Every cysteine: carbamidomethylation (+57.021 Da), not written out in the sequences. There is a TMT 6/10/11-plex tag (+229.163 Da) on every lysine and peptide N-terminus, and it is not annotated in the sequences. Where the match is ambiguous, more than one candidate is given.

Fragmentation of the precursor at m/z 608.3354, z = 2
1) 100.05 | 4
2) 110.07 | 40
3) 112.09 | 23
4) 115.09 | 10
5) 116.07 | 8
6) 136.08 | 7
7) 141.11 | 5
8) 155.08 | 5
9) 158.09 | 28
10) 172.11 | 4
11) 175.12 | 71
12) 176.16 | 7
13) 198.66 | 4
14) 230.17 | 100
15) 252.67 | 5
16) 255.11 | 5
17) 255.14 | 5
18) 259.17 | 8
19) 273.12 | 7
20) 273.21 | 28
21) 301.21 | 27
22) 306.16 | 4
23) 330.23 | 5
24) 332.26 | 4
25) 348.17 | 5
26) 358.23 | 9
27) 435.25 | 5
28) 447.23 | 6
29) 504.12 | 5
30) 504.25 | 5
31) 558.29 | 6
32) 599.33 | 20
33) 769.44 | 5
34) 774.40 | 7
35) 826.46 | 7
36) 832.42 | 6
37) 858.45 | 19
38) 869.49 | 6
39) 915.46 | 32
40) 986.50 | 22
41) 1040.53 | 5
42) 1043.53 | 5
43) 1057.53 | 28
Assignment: AGPGSLGGASGR [99%]
Mods: only the fixed ones | Precursor mass error: -0.7 ppm | Backbone bonds with an ion: 7 of 11 | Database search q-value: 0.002 | Protein match: Cyclin-G-associated kinase (GAK, O14976) | Residues: 12-23 | Precursor neutral mass: 1214.656 Da | Cleavage: one end was not made by the enzyme | Order not fixed by the main ion series: P3-S5, A9-G11
Peak identities: 175.12 = y1, 447.23 = y5, 504.25 = y6, 858.45 = y10, 915.46 = y11, 301.21 = b1, 358.23 = b2, 599.33 = b5, 769.44 = b7, 826.46 = b8, 158.09 = y1-NH3, 273.21 = a1, 330.23 = a2, 155.08 = internal GP, 273.12 = internal GGAS, 112.09 = immonium R-NH3, 230.17 = cleaved tag

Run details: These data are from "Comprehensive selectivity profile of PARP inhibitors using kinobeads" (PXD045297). The specimen is from Homo sapiens. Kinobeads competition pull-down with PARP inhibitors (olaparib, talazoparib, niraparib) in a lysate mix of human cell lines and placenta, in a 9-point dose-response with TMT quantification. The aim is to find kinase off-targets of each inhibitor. Lysate mix (HEK293, K-562, placenta, HepG2) incubated with kinobeads and inhibitor dose series (30 uM start, 5-fold dilution); TMT labelled, no offline fractionation, Orbitrap LC-MS/MS. Conditions of this sample: material: lysate mix of HEK293, K-562, HepG2 cells and placenta; method: kinobeads pull-down, TMT labelled. Protease: trypsin.